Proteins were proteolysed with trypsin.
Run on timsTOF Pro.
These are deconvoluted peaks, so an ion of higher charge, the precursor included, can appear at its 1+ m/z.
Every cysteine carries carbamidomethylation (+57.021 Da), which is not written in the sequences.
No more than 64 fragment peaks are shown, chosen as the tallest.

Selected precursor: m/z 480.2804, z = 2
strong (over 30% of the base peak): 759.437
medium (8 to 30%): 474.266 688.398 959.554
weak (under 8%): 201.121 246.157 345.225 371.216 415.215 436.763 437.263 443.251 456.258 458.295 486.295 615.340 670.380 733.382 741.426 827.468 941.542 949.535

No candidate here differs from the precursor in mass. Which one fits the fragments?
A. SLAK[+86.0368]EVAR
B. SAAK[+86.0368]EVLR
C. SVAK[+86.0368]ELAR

Best fit: A
Ion matches (b and y): 9 for A, 1 for B and 2 for C.

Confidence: 90%
Annotation: b2 (201.12); y2 (246.16); y3 (345.23); y6-H2O++ (371.22); y7++ (436.76); y7++ isotope (437.26); K[+86.0368]EV internal (443.25); y4-H2O (456.26); a4 (458.30); y4 (474.27); b4 (486.30); b5 (615.34); y5-H2O (670.38); y5 (688.40); y6-H2O (741.43); y6 (759.44); precursor (959.55)